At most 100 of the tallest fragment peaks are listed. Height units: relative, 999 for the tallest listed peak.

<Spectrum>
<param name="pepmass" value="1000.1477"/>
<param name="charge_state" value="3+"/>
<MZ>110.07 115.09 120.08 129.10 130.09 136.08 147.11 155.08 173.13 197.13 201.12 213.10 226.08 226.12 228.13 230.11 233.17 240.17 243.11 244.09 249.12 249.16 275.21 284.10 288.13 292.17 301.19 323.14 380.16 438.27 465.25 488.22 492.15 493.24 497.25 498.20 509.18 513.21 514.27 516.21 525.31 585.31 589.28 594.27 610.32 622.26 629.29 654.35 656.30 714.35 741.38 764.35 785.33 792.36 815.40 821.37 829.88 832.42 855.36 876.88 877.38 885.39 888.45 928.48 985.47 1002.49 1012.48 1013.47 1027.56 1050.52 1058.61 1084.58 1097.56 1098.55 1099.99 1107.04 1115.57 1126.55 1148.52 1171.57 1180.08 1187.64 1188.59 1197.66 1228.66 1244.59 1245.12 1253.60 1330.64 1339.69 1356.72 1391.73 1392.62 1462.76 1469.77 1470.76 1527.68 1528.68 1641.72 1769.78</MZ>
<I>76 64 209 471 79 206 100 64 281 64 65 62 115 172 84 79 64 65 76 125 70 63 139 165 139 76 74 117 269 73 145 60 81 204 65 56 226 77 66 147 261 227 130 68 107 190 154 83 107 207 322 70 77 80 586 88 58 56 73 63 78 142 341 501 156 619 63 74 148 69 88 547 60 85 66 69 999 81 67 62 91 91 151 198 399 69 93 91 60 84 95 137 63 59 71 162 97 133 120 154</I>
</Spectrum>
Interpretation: [Gln->pyro-Glu]-QNPWIYLNEEEKNQILNFSESYKK isolated at M+1 (90%)
Chemical formula: C137H201N33O43 | Calculated monoisotopic mass: 2996.4556 Da | Bonds covered: 16 of 23 | Residues the ladder does not order: Q1-N2, W4-I5, Y6-L7, N8-K12
Marked peaks: 120.08 imm. F | 129.10 y1-H2O | 130.09 y1-NH3 | 136.08 imm. Y | 147.11 y1 | 226.08 b2 | 228.13 LN internal | 243.11 NQ internal | 244.09 NE internal | 275.21 y2 | 292.17 YK internal | 323.14 b3 | 438.27 y3 | 525.31 y4 | 654.35 y5 | 741.38 y6 | 764.35 b12++ | 888.45 y7 | 985.47 y8-NH3 | 1002.49 y8 | 1050.52 y17++ | 1097.56 y9-H2O | 1098.55 y9-NH3 | 1115.57 y9 | 1180.08 y19-NH3++ | 1188.59 y19++ | 1228.66 y10 | 1339.69 y11-NH3 | 1356.72 y11 | 1470.76 y12

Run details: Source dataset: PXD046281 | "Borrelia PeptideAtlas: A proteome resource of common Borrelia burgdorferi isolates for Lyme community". The analysed material came from Borreliella burgdorferi. Recorded for this sample: run type: fraction series; strain: B31-5A4; extract: total proteome, high pH reversed-phase fractionation; fraction: fraction 7.